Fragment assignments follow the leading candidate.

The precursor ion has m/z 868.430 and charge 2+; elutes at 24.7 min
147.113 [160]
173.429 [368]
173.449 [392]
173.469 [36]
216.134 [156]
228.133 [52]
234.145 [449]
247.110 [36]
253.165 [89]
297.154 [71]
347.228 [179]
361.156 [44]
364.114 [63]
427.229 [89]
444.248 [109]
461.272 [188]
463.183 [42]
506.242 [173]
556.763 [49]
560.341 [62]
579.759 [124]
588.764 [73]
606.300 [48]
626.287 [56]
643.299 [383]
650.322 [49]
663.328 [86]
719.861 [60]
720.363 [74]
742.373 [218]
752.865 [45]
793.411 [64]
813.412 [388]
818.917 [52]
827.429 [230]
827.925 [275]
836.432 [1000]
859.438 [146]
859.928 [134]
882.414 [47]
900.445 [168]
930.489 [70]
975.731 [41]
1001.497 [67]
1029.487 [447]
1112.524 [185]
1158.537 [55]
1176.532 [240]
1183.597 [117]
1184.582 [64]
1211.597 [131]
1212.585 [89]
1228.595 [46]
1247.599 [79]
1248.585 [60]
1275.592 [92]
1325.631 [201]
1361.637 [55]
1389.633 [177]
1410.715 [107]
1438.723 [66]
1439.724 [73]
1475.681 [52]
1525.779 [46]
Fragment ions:
* 147.11 = y1
* 234.15 = y2
* 347.23 = y3
* 461.27 = y4
* 560.34 = y5
* 427.23 = b3
* 643.30 = b5
* 742.37 = b6
* 813.41 = b7
* 900.45 = b8
* 1029.49 = b9
* 1176.53 = b10
* 588.76 = b10++
* 1275.59 = b11
* 1389.63 = b12
* 216.13 = y2-H2O
* 444.25 = y4-NH3
* 930.49 = y9-CH4SO
* 626.29 = b5-NH3
* 506.24 = b9-H2O++
* 1112.52 = b10-CH4SO
* 579.76 = b10-H2O++
* 1211.60 = b11-CH4SO
* 1325.63 = b12-CH4SO
* 1438.72 = b13-CH4SO
* 1001.50 = a9
* 1247.60 = a11
* 1361.64 = a12
* 836.43 = p-CH4SO++
* 859.93 = p-NH3++
* 228.13 = int. NL
* 247.11 = int. M[Oxidation]V
* 361.16 = int. M[Oxidation]VN
* 463.18 = int. SEM[Oxidation]V
* 1439.72 = b13-CH4SO M+1
Top candidate: [Acetyl]-IRDTDVASEM[Oxidation]VNLSK (prob. 65%); or something unlisted (prob. 35%)
Neutral mass: 1734.845 Da

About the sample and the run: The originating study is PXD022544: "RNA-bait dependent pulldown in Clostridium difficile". Species sampled: Clostridioides difficile 630. Conditions of this sample: strain: 630; material: cell lysate; extract: RNA-bait pull-down eluate (streptavidin beads). Protease for the digest: trypsin. Note that the data were acquired on Orbitrap Fusion with HCD fragmentation.